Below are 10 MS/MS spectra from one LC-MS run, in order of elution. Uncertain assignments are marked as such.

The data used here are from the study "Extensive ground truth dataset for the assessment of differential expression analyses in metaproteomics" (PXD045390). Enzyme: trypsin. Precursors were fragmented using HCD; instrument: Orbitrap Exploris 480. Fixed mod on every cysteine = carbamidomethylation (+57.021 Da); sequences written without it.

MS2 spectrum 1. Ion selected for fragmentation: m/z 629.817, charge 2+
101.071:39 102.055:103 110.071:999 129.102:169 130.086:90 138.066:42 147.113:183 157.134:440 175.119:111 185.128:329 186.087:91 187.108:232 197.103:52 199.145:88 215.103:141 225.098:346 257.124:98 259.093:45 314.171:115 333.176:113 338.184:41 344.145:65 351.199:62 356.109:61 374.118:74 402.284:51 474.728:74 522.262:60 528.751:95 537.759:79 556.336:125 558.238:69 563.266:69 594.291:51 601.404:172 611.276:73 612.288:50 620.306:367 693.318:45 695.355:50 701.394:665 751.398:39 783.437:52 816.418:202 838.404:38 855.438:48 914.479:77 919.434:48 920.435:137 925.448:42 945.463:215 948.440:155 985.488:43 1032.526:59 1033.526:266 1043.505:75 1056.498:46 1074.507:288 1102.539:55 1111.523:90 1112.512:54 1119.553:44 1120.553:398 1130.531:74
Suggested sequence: ALEEDPSDVKR
Confidence: 90%
Other possibilities: nothing close
Bonds covered: 7 of 10
Ion assignments:
mz,ion
102.055,immonium E
157.134,a2
175.119,y1
185.128,b2
314.171,b3
351.199,y6(2+)
356.109,internal EED-H2O
374.118,internal EED
402.284,y3
528.751,y9-H2O(2+)
537.759,y9(2+)
558.238,b5
594.291,y10(2+)
701.394,y6
816.418,y7
945.463,y8
1056.498,y9-H2O
1074.507,y9

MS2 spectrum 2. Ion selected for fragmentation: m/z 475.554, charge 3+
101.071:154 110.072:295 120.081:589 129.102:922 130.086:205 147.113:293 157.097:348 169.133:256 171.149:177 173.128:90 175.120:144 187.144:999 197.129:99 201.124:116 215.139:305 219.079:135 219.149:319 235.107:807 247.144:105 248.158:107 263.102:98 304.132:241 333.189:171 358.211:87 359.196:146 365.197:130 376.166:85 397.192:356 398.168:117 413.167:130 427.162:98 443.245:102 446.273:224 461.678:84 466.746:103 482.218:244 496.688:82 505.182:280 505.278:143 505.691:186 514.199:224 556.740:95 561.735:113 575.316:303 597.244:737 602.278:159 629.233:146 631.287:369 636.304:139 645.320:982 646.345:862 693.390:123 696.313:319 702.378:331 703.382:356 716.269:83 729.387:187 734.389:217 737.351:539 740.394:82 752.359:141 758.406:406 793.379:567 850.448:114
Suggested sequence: SKCPSAPVDFCR at M+1
Confidence: 99%
Other possibilities: nothing close
Bonds covered: 6 of 11; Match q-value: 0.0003
Ion assignments:
mz,ion
120.081,immonium F
175.120,y1
376.166,b3
397.192,y6(2+)
482.218,y3
597.244,y4
631.287,b6
696.313,y5
793.379,y6

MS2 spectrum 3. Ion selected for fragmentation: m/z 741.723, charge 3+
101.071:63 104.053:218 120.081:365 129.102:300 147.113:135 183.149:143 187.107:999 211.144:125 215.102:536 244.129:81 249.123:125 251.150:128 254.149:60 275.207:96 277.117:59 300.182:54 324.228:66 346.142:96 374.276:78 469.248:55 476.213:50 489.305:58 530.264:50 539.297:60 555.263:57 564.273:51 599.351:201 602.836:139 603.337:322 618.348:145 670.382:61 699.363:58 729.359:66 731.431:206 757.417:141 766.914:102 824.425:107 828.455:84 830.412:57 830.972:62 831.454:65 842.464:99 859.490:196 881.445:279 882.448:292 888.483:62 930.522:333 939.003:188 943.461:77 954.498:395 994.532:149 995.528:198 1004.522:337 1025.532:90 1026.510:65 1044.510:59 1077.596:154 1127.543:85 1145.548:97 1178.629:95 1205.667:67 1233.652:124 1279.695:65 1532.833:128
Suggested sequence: DVMTDKPGVTTFAQLEDVKK at M+1
Confidence: 99%
Other possibilities: nothing close
Bonds covered: 16 of 19; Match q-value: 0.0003
Ion assignments:
mz,ion
101.071,immonium Q
104.053,immonium M
120.081,immonium F
129.102,y1-H2O
147.113,y1
187.107,a2
215.102,b2
244.129,internal DK
249.123,internal TF
254.149,internal PGV
275.207,y2
346.142,b3
374.276,y3
476.213,internal MTDK
489.305,y4
539.297,y9(2+)
564.273,b11-H2O(2+)
618.348,y5
731.431,y6
766.914,y14(2+)
830.972,y15(2+)
842.464,y7-NH3
859.490,y7
888.483,y16(2+)
930.522,y8
939.003,y17(2+)
943.461,b9
995.528,y18-H2O(2+)
1004.522,y18(2+)
1044.510,b10
1077.596,y9
1127.543,b11-H2O
1145.548,b11
1178.629,y10
1279.695,y11
1532.833,y14

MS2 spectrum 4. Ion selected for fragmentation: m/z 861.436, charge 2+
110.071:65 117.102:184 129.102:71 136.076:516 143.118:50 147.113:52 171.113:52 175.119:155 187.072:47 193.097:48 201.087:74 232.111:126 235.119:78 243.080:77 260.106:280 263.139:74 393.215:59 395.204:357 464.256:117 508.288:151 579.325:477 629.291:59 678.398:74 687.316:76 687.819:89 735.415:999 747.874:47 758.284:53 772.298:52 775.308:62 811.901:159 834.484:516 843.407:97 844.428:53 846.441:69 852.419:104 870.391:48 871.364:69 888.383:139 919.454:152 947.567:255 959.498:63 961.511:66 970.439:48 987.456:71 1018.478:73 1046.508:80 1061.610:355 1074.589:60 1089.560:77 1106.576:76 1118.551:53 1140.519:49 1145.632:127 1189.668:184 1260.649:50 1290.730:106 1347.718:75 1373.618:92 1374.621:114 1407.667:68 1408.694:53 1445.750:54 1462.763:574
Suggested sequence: VCN(+0.98)GTQNLVGVAIGYR
Confidence: 99%
Other possibilities: nothing close
Bonds covered: 12 of 15; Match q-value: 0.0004
Ion assignments:
mz,ion
136.076,immonium Y
143.118,internal VA-CO
171.113,internal VA
175.119,y1
232.111,a2
260.106,b2
395.204,y3
508.288,y4
579.325,y5
678.398,y6
735.415,y7
758.284,b7-NH3
775.308,b7
811.901,y15(2+)
834.484,y8
871.364,b8-NH3
888.383,b8
947.567,y9
970.439,b9-NH3
987.456,b9
1061.610,y10
1189.668,y11
1445.750,y14-NH3
1462.763,y14

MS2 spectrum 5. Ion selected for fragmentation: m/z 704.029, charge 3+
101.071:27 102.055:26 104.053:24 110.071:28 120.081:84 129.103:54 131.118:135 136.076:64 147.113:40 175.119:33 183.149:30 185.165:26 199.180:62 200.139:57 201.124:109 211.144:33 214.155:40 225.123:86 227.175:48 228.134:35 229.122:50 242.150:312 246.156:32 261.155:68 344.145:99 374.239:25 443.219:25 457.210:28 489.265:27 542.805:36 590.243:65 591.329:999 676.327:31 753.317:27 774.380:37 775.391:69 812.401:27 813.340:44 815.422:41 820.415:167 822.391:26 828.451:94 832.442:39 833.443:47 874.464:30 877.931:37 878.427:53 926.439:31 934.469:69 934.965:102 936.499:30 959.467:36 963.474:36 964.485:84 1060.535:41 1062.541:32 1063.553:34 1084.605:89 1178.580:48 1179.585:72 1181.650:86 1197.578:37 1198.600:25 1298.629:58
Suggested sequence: IQIDPMITHTMPLEDINK at M+1
Confidence: 65%
Other possibilities: IQIDPMITHTMPIEDINK at M+1, 30%
The I/L forms fit the peaks equally well.
Ion assignments for the first candidate:
mz,ion
101.071,immonium Q
102.055,immonium E
104.053,immonium M
110.071,immonium H
129.103,y1-H2O
147.113,y1
214.155,a2
225.123,b2-NH3
242.150,b2
261.155,y2
374.239,y3
457.210,internal IDPM
489.265,y4
820.415,y14(2+)
828.451,y7
877.931,y15(2+)
878.427,y15(2+) iso1
934.469,y16(2+)
934.965,y16(2+) iso1
1060.535,y9
1179.585,y10-H2O
1298.629,y11

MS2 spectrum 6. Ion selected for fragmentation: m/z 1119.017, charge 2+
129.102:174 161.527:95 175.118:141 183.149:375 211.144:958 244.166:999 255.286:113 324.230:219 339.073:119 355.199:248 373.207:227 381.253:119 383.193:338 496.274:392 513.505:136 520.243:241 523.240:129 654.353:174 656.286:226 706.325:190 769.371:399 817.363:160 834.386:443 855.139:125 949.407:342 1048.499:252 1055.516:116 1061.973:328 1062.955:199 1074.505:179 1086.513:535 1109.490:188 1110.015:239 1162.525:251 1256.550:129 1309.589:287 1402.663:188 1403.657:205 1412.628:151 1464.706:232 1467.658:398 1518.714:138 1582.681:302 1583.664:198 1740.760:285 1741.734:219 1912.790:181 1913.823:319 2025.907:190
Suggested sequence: IPIGDGTDGTFNVDQWM(+15.99)EPK at M+1
Confidence: 99%
Other possibilities: nothing close
Bonds covered: 15 of 19; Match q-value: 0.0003
Ion assignments:
mz,ion
129.102,y1-H2O
183.149,a2
211.144,b2
244.166,y2
324.230,b3
355.199,y3-H2O
373.207,y3
381.253,b4
383.193,internal PIGD
496.274,b5
520.243,y4
654.353,b7
706.325,y5
769.371,b8
817.363,y6-NH3
834.386,y6
949.407,y7
1061.973,y19(2+)
1074.505,b11
1086.513,precursor-CH4SO(2+)
1109.490,precursor-H2O(2+)
1110.015,precursor-NH3(2+)
1162.525,y9
1309.589,y10
1402.663,b14
1403.657,y12-CH4SO
1467.658,y12
1582.681,y13
1740.760,y15
1912.790,y17
2025.907,y18

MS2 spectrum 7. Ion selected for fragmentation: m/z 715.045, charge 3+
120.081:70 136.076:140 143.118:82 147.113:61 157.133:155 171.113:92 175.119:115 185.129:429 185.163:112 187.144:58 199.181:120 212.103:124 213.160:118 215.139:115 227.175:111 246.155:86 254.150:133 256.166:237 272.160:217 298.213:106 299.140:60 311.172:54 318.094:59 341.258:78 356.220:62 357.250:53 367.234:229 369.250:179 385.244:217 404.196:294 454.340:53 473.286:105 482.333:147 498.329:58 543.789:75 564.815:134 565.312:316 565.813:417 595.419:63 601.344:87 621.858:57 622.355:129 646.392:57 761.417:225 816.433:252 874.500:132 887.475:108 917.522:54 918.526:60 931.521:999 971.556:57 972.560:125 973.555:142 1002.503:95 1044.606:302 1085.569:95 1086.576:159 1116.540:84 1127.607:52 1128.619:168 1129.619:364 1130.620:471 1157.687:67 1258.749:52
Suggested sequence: LAALLLSDDLNDATNQNLAR at M+2
Confidence: 99%
Other possibilities: nothing close
Bonds covered: 13 of 19; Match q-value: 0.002
Ion assignments:
mz,ion
157.133,a2
175.119,y1
185.129,b2
246.155,y2
256.166,b3
298.213,internal ALL
318.094,internal SDD
369.250,b4
454.340,a5
473.286,y4
482.333,b5
595.419,b6
601.344,y5
816.433,y7
887.475,y8
1002.503,y9
1116.540,y10

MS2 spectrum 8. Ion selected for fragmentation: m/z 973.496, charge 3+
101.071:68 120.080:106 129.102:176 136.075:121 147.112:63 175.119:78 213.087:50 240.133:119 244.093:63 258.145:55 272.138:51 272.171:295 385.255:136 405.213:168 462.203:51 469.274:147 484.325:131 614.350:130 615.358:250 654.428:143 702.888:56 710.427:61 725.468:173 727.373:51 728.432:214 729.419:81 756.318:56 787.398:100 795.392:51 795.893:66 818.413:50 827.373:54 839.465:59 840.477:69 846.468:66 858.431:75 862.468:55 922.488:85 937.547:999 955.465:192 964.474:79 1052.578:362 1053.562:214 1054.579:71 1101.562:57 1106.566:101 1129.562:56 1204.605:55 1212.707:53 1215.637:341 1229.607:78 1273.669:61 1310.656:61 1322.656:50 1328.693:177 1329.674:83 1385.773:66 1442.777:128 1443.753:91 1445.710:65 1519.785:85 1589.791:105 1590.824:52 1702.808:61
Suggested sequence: EKFPLIEEDQVM(+15.99)GGLYDPDAGLVIPR at M+1
Confidence: 99%
Other possibilities: nothing close
Bonds covered: 18 of 25; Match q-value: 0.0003
Ion assignments:
mz,ion
101.071,immonium Q
120.080,immonium F
136.075,immonium Y
175.119,y1
213.087,internal DP
240.133,b2-H2O
244.093,internal DQ
258.145,b2
272.171,y2
385.255,y3
405.213,b3
469.274,y9(2+)
484.325,y4
615.358,b5
654.428,y6
710.427,b6-H2O
725.468,y7
728.432,b6
795.392,b14(2+)
795.893,b14(2+) iso1
839.465,b7-H2O
937.547,y9
1052.578,y10
1101.562,b9
1215.637,y11
1229.607,b10
1310.656,b11-H2O
1328.693,b11
1442.777,y14
1589.791,y15
1702.808,b15

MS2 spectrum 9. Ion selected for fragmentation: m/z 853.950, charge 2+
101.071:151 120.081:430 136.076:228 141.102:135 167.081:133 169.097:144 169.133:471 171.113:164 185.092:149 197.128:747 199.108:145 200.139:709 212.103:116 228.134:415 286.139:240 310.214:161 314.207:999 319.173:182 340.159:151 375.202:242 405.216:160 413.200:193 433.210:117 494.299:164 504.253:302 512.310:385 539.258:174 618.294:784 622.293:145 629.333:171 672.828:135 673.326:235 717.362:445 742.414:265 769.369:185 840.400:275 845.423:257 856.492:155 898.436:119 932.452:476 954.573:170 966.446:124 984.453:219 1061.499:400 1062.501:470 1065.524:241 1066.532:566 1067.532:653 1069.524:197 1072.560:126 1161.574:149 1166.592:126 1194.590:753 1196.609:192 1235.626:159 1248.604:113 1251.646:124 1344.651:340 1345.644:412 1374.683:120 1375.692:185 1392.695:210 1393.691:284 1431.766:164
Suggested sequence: DNLAAHFAGSPLPTPVV at M+1
Confidence: 90%
Other possibilities: nothing close
Bonds covered: 6 of 16; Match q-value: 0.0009
Ion assignments:
mz,ion
120.081,immonium F
314.207,y3
494.299,y5-H2O
512.310,y5
622.293,b6
769.369,b7
840.400,b8
966.446,b10-H2O
984.453,b10
1166.592,a12
1194.590,b12
1374.683,b14-H2O
1375.692,b14-H2O iso1
1392.695,b14
1393.691,b14 iso1

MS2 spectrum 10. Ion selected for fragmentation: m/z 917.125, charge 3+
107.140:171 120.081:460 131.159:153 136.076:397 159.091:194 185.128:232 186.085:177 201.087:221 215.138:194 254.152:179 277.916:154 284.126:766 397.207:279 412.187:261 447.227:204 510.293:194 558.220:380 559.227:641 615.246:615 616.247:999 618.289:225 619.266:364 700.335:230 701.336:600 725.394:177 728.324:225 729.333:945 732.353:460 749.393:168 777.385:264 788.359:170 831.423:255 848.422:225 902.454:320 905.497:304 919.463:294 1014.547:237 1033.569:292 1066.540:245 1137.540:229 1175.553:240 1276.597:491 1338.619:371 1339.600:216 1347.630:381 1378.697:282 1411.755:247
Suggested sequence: VTALDNADFDLYPGEILAVIGDN(+0.98)GAGK
Confidence: 70%
Other possibilities: nothing close
Ion assignments:
mz,ion
120.081,immonium F
136.076,immonium Y
254.152,b3-H2O
284.126,internal PGE
397.207,internal PGEI
447.227,y5
510.293,internal PGEIL
619.266,y7
732.353,y8
831.423,y9
902.454,y10
1175.553,b11
1338.619,b12
1411.755,y15